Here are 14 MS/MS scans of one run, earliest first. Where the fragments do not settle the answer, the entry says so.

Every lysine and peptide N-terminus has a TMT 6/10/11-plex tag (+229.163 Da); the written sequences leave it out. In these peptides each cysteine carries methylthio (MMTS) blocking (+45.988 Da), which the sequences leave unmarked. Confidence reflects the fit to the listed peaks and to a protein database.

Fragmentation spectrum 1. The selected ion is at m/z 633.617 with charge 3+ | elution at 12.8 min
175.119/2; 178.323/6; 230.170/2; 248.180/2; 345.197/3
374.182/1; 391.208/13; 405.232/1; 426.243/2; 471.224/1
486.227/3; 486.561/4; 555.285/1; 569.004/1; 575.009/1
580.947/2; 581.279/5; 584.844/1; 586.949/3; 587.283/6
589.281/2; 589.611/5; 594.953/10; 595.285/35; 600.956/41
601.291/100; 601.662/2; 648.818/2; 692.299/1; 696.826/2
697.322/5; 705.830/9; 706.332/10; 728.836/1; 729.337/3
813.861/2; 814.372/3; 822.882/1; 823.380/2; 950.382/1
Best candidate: DRGHREEGEDFS[Phospho]R
Estimated probability: 0.90
Runners-up: nothing close
Chemical formula: C71[13C]4H117N25[15N]O30P; Species: Mus musculus
Matched peaks: 600.956 p-H3PO4+++, 391.208 y3-H3PO4, 706.332 b10++ isotope, 705.830 b10++, 697.322 b10-NH3++, 345.197 b1, 696.826 b10-H2O++, 426.243 b5++, 175.119 y1, 230.170 intact tag, 555.285 b7++, 692.299 y6-H3PO4, 728.836 y12-H3PO4++, 950.382 y8-H3PO4

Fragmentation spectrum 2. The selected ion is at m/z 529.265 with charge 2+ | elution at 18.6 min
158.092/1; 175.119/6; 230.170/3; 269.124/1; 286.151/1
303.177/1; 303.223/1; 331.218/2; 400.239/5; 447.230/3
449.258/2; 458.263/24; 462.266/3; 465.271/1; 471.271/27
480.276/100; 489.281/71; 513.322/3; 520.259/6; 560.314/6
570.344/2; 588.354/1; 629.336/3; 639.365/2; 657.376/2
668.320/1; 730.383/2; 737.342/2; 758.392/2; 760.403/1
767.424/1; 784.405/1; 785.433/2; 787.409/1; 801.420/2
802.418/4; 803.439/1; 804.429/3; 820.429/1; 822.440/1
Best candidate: TS[Phospho]LGSQR
Estimated probability: 0.98
Runners-up: nothing close
Chemical formula: C37[13C]4H74N12[15N]O17P; Species: Mus musculus
Matched peaks: 480.276 p-H3PO4++, 560.314 y5, 520.259 p-H2O++, 175.119 y1, 400.239 b2-H3PO4, 230.170 intact tag, 629.336 y6-H3PO4, 513.322 b3-H3PO4, 447.230 y4, 570.344 b4-H3PO4, 657.376 b5-H3PO4, 331.218 b1, 737.342 b5-H2O, 785.433 b6-H3PO4, 158.092 y1-NH3, 303.177 y2, 286.151 y2-NH3, 668.320 b4, 303.223 a1

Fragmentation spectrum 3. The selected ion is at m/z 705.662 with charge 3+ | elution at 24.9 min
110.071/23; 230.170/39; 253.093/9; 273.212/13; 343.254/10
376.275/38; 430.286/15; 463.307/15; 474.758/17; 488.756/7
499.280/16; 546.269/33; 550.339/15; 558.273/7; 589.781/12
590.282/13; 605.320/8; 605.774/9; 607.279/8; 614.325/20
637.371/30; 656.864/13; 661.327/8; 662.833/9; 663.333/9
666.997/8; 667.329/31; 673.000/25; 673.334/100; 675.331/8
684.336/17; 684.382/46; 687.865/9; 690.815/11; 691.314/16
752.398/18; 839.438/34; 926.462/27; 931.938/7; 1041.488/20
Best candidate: LSPS[Phospho]QDHDSSDSSSK
Estimated probability: 0.95
Runners-up: LS[Phospho]PSQDHDSSDSSSK (confidence 0.05)
Same sequence; the site is what is uncertain.
Chemical formula: C77[13C]8H138N21[15N]2O37P; Species: Mus musculus
Matched peaks for the first candidate: 230.170 intact tag, 376.275 y1, 839.438 y6, 546.269 b8-H3PO4++, 637.371 y4, 926.462 y7, 673.000 p-H3PO4+++, 110.071 Imm-H, 1041.488 y8, 752.398 y5, 691.314 b11-H3PO4++ isotope, 463.307 y2, 430.286 b2, 550.339 y3, 590.282 y9++ isotope, 589.781 y9++, 690.815 b11-H3PO4++, 343.254 b1, 253.093 DH internal, 488.756 b7-H3PO4++

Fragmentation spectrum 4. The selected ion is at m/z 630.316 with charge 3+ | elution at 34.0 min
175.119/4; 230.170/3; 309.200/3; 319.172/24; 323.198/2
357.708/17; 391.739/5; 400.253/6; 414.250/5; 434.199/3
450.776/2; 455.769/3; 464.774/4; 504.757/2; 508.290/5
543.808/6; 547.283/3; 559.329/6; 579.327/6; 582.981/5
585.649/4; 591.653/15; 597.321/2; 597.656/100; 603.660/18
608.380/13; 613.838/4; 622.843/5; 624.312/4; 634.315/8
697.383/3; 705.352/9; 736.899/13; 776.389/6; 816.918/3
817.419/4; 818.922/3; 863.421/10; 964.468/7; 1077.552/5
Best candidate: SRTAS[Phospho]LTSAASIDGSR
Estimated probability: 0.90
Runners-up: S[Phospho]RTASLTSAASIDGSR (confidence 0.05)
Same sequence; the site is what is uncertain.
Chemical formula: C70[13C]4H131N23[15N]O31P; Species: Mus musculus
Matched peaks for the first candidate: 597.656 p-H3PO4+++, 319.172 y3, 357.708 b5-H3PO4++, 736.899 b13-H3PO4++, 863.421 y9, 705.352 y7, 634.315 y6, 964.468 y10, 543.808 b9-H3PO4++, 776.389 y8, 579.327 b10-H3PO4++, 508.290 b8-H3PO4++, 622.843 b11-H3PO4++, 414.250 b6-H3PO4++, 1077.552 y11, 175.119 y1, 624.312 p-H2O+++, 464.774 b7-H3PO4++, 434.199 y4, 230.170 intact tag, 547.283 y5, 504.757 b7-H2O++, 323.198 b4++

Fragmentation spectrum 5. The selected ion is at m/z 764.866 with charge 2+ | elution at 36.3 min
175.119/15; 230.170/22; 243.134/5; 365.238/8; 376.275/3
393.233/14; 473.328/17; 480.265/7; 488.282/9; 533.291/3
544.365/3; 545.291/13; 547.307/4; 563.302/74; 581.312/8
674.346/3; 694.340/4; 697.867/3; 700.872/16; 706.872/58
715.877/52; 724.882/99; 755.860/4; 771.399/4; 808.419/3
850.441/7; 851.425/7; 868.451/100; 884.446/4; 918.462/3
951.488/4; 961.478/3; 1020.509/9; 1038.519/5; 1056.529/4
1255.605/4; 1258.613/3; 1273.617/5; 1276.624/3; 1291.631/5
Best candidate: YST[Phospho]PPGEALER
Estimated probability: 0.99
Runners-up: nothing close
Chemical formula: C61[13C]4H103N15[15N]O24P
Matched peaks: 868.451 y8, 563.302 b3-H3PO4, 715.877 p-H3PO4++, 230.170 intact tag, 175.119 y1, 393.233 b1, 488.282 y4, 365.238 a1, 850.441 y8-H2O, 851.425 y8-NH3, 480.265 b2, 243.134 LE internal, 1038.519 y10-H3PO4, 771.399 y7, 951.488 y9-H3PO4, 755.860 p-H2O++, 674.346 y6

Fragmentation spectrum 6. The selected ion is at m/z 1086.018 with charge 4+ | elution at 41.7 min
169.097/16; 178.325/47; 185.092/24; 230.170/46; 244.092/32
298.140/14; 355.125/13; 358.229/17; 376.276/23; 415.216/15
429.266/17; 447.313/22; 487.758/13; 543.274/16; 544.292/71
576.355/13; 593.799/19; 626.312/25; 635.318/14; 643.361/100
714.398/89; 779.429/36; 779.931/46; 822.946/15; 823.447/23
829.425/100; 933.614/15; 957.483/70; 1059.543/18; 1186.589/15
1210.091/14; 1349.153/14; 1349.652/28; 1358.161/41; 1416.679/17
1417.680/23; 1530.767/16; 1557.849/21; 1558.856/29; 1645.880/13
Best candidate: QADVADQQTTELPAENGETENQSPAS[Phospho]EEEKEAK
Estimated probability: 0.90
Runners-up: nothing close
Chemical formula: C168[13C]12H290N44[15N]3O74P; Species: Mus musculus
Matched peaks: 829.425 b6, 643.361 b4, 714.398 b5, 544.292 b3, 957.483 b7, 230.170 intact tag, 779.931 y10-H3PO4++ isotope, 779.429 y10-H3PO4++, 244.092 DQ internal, 1558.856 y10-H3PO4 isotope, 185.092 SP internal, 1417.680 b11 isotope, 823.447 y11-H3PO4++ isotope, 376.276 y1, 447.313 y2, 1557.849 y10-H3PO4, 358.229 b1, 1416.679 b11, 429.266 b2, 169.097 PA internal, 1186.589 b9, 933.614 y4, 822.946 y11-H3PO4++, 298.140 PAE internal, 576.355 y3

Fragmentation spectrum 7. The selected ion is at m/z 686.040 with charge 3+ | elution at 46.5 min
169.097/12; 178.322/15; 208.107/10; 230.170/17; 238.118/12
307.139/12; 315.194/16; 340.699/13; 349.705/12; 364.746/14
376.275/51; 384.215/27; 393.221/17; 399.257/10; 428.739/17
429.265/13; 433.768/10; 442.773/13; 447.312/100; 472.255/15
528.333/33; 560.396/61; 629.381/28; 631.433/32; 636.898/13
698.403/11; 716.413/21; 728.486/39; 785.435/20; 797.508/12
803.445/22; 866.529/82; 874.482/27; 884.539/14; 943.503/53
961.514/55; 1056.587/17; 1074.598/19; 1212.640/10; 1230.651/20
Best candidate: AGAVTSSASLSS[Phospho]PALAK
Estimated probability: 0.99
Runners-up: nothing close
Chemical formula: C80[13C]8H153N20[15N]2O31P; Species: Mus musculus
Matched peaks: 447.312 y2, 560.396 y3, 961.514 b9, 943.503 b9-H2O, 376.275 y1, 728.486 y5, 528.333 b4, 631.433 y4, 629.381 b5, 874.482 b8, 803.445 b7, 716.413 b6, 785.435 b7-H2O, 1230.651 b12-H3PO4, 1074.598 b10, 230.170 intact tag, 1056.587 b10-H2O, 364.746 y5++, 884.539 y7-H3PO4, 429.265 b3, 442.773 y7-H3PO4++, 169.097 PA internal, 797.508 y6-H3PO4, 698.403 b6-H2O, 399.257 y6-H3PO4++

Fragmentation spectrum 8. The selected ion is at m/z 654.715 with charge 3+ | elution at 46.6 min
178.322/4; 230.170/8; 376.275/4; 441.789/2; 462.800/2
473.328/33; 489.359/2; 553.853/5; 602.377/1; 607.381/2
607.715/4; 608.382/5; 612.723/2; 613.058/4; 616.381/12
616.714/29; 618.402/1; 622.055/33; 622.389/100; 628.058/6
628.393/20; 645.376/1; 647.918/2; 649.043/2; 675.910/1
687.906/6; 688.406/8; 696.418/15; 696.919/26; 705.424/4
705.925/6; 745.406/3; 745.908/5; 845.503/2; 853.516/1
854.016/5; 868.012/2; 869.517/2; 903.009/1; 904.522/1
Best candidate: LARPTRLS[Phospho]LGDPK
Estimated probability: 0.90
Runners-up: LARPT[Phospho]RLSLGDPK (confidence 0.05)
Same sequence; the site is what is uncertain.
Chemical formula: C78[13C]8H151N22[15N]2O25P; Species: Mus musculus
Matched peaks for the first candidate: 473.328 y2, 622.055 p-H3PO4+++, 696.418 b11-H3PO4++, 230.170 intact tag, 745.908 b11++ isotope, 553.853 b8-H3PO4++, 376.275 y1, 745.406 b11++, 649.043 p-NH3+++, 462.800 b6++, 645.376 y4

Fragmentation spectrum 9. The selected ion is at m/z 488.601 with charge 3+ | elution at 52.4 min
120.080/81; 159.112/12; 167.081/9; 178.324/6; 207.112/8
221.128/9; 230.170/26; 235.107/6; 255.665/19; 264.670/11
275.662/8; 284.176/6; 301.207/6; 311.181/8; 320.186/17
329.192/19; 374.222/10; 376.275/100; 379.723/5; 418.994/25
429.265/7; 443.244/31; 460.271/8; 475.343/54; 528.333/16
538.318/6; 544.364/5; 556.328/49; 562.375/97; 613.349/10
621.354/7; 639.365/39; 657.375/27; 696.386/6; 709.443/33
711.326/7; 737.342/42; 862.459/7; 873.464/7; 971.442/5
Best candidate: GSS[Phospho]ITFSVK
Estimated probability: 0.98
Runners-up: nothing close
Chemical formula: C57[13C]8H109N12[15N]2O21P; Species: Mus musculus
Matched peaks: 376.275 y1, 562.375 y3, 120.080 Imm-F, 475.343 y2, 556.328 b4-H3PO4, 737.342 b5-H2O, 709.443 y4, 443.244 b3-H3PO4, 657.375 b5-H3PO4, 230.170 intact tag, 374.222 b2, 207.112 FS-CO internal, 235.107 FS internal, 544.364 y3-H2O, 971.442 b7-H2O

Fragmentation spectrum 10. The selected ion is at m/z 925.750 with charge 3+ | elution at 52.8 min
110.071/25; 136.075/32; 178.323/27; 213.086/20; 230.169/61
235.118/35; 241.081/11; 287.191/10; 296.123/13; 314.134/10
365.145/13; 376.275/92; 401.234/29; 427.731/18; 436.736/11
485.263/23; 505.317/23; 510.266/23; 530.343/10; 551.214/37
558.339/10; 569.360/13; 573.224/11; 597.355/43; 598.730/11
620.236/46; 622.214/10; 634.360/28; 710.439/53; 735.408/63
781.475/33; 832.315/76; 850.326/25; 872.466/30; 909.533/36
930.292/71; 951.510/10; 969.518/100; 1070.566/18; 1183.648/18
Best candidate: GCDS[Phospho]PDPDTSYVLTPHTEEK
Estimated probability: 0.99
Runners-up: nothing close
Chemical formula: C109[13C]8H182N25[15N]2O44PS2; Species: Mus musculus
Matched peaks: 969.518 y6, 376.275 y1, 832.315 b6-H3PO4, 930.292 b6, 735.408 y4, 230.169 intact tag, 620.236 b4-H3PO4, 551.214 b3, 235.118 PH internal, 136.075 Imm-Y, 872.466 y5, 634.360 y3, 110.071 Imm-H, 505.317 y2, 485.263 y6++, 213.086 PD internal, 427.731 y5-H2O++, 1183.648 y8, 1070.566 y7, 296.123 PDT-H2O internal, 436.736 y5++, 951.510 y6-H2O, 287.191 b1, 314.134 PDT internal

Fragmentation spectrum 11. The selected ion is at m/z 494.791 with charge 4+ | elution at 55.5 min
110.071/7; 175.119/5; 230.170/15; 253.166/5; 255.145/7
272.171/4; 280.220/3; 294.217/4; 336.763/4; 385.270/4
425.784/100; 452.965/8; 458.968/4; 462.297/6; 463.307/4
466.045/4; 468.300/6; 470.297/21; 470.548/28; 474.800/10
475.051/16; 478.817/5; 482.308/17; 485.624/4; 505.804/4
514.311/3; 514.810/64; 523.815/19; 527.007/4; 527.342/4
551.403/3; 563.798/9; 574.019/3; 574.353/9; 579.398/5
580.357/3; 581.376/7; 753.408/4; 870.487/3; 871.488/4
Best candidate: KLS[Phospho]SGDLRVPIPR
Estimated probability: 0.85
Runners-up: KLSS[Phospho]GDLRVPIPR (confidence 0.10)
Same sequence; the site is what is uncertain.
Chemical formula: C79[13C]8H153N22[15N]2O25P; Species: Mus musculus
Matched peaks for the first candidate: 425.784 y7++, 514.810 b6-H3PO4++, 470.548 p-H3PO4++++ isotope, 470.297 p-H3PO4++++, 482.308 y4, 230.170 intact tag, 563.798 b6++, 255.145 y2-NH3, 581.376 y5, 175.119 y1, 385.270 b3-H3PO4++, 272.171 y2, 294.217 b1++

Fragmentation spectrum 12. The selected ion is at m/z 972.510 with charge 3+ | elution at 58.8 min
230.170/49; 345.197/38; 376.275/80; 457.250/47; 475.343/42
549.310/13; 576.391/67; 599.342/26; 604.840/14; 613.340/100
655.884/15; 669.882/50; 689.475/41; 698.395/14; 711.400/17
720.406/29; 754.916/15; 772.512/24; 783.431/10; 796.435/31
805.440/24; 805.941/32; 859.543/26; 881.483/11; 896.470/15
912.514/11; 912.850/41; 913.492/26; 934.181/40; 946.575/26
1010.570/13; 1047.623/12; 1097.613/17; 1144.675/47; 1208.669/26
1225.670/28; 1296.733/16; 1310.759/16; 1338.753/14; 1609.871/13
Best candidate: DIRPSDIAQITS[Phospho]TPTSSM[Oxidation]LTVK
Estimated probability: 0.60
Runners-up: DIRPSDIAQIT[Phospho]STPTSSM[Oxidation]LTVK (confidence 0.25); DIRPSDIAQITST[Phospho]PTSSM[Oxidation]LTVK (confidence 0.10)
Same sequence; the site is what is uncertain.
Species: Mus musculus
Matched peaks for the first candidate: 613.340 b9++, 376.275 y1, 576.391 y3, 669.882 b10++, 230.170 intact tag, 457.250 b6++, 1144.675 y9-CH4SO, 475.343 y2, 689.475 y4, 345.197 b1, 805.941 b13-H3PO4++ isotope, 720.406 b11++, 1225.670 b9, 913.492 b6, 859.543 y6-CH4SO, 946.575 y7-CH4SO, 1208.669 y9, 805.440 b13-H3PO4++, 772.512 y5-CH4SO, 1097.613 b8, 711.400 b11-H2O++, 1310.759 a10, 754.916 b12-H3PO4++, 896.470 b6-NH3, 604.840 y9++, 1338.753 b10, 1609.871 b13-H3PO4, 1010.570 y7, 549.310 b8++, 1047.623 y8-CH4SO

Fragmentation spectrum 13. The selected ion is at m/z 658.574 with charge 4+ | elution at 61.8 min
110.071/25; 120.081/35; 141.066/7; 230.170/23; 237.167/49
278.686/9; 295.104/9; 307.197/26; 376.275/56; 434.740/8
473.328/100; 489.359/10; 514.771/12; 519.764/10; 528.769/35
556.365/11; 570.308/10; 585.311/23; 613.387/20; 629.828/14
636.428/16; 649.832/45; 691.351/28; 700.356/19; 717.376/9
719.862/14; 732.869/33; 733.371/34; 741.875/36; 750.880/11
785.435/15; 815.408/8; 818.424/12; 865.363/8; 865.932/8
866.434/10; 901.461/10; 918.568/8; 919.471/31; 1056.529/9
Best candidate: GPEGFTTHLETTFTGDGT[Phospho]PK
Estimated probability: 0.99
Runners-up: nothing close
Chemical formula: C108[13C]8H178N25[15N]2O40P
Matched peaks: 473.328 y2, 376.275 y1, 237.167 y2++, 649.832 b10++, 741.875 b12-H2O++, 120.081 Imm-F, 528.769 b8++, 919.471 b7, 691.351 b11-H2O++, 307.197 y4-H3PO4++, 110.071 Imm-H, 585.311 b9++, 230.170 intact tag, 613.387 y4-H3PO4, 700.356 b11++, 785.435 y6-H3PO4, 818.424 b6, 556.365 y3-H3PO4, 750.880 b12++, 901.461 b7-H2O, 519.764 b8-H2O++, 570.308 b4, 866.434 b14-H2O++ isotope, 278.686 y3-H3PO4++, 717.376 b5, 1056.529 b8, 815.408 b13-H2O++, 865.932 b14-H2O++

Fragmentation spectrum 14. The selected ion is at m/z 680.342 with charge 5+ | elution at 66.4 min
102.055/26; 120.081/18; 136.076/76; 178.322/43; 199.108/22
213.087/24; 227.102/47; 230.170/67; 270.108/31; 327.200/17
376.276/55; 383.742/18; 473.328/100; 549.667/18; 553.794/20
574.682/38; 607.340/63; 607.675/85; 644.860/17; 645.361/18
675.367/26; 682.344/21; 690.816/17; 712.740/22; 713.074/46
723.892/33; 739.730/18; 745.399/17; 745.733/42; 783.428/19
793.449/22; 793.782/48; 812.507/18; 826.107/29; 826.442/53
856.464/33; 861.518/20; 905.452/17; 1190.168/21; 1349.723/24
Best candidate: RTPS[Phospho]LLEQEVKPSTELEYLGPDEND
Estimated probability: 0.50
Runners-up: RT[Phospho]PSLLEQEVKPSTELEYLGPDEND (confidence 0.40)
Same sequence; the site is what is uncertain.
Species: Mus musculus
Matched peaks for the first candidate: 607.675 b11+++ isotope, 136.076 Imm-Y, 230.170 intact tag, 607.340 b11+++, 826.442 b17+++ isotope, 745.733 b15+++ isotope, 270.108 GPD internal, 826.107 b17+++, 102.055 Imm-E, 682.344 b9++, 861.518 b11-H3PO4++, 553.794 b7++, 383.742 b5-H3PO4++, 327.200 b4-H3PO4++, 745.399 b15+++

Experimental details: Sample from Mus musculus. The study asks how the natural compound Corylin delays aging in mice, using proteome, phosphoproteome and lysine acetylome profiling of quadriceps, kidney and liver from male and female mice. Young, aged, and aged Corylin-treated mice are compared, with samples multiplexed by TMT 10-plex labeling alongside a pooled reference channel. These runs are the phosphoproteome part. The sample: strain: C57BL/6J; material: quadriceps muscle; extract: TiO2 phosphopeptide enrichment (acetyl-lysine flow-through); sex: female; mixed groups: young, aged, aged + Corylin, pooled reference. Protein digestion was performed with trypsin. The data come from Orbitrap Fusion Lumos.